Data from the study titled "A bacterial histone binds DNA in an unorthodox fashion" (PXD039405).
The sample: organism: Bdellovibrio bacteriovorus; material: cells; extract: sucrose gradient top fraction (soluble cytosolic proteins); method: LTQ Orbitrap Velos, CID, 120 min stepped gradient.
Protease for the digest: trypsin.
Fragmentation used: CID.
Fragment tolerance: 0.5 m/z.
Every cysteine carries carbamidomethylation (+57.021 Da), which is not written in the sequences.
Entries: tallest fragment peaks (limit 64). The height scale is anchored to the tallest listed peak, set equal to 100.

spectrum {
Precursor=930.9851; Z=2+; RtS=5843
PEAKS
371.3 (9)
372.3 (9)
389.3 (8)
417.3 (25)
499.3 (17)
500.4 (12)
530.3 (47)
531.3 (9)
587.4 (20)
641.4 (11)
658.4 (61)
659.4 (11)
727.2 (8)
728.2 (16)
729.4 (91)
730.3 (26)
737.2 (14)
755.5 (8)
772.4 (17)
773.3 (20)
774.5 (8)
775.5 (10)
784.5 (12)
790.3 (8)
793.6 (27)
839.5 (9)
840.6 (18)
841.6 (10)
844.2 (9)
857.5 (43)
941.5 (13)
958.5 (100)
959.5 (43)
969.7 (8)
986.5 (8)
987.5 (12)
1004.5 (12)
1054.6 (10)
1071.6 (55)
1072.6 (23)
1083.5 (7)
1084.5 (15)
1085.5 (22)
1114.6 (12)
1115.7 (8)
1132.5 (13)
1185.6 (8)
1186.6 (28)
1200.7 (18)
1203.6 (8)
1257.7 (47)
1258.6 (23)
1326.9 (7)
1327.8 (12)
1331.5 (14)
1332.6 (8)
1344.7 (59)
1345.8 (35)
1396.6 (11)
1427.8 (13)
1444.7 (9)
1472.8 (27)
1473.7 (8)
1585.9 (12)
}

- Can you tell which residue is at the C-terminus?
  The residue is arginine (R).

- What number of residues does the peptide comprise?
  Number of residues: 16.

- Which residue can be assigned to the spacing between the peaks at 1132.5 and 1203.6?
  Subtraction gives 71.1, which matches the residue mass of alanine (A) (71.0).

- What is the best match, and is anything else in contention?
  QFLQSGELTQAQLQNR
Probability correct: 0.99

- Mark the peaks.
  371.3 b3-H2O | 372.3 b3-NH3 | 389.3 b3 | 417.3 y3 | 499.3 b4-H2O | 530.3 y4 | 531.3 y4 isotope | 587.4 b5-NH3 | 641.4 y5-NH3 | 658.4 y5 | 659.4 y5 isotope | 729.4 y6 | 730.3 y6 isotope | 772.4 b7-H2O | 773.3 b7-NH3 | 774.5 b7-NH3 isotope | 790.3 b7 | 793.6 y14++ | 839.5 y7-H2O | 857.5 y7 | 941.5 y8-NH3 | 958.5 y8 | 959.5 y8 isotope | 986.5 b9-H2O | 987.5 b9-NH3 | 1004.5 b9 | 1054.6 y9-NH3 | 1071.6 y9 | 1072.6 y9 isotope | 1114.6 b10-H2O | 1115.7 b10-H2O isotope | 1132.5 b10 | 1185.6 b11-H2O | 1186.6 b11-NH3 | 1200.7 y10 | 1203.6 b11 | 1257.7 y11 | 1258.6 y11 isotope | 1326.9 y12-H2O | 1344.7 y12 | 1345.8 y12 isotope | 1427.8 b13-NH3 | 1444.7 b13 | 1472.8 y13 | 1473.7 y13 isotope | 1585.9 y14

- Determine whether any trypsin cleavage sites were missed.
  Count: 0.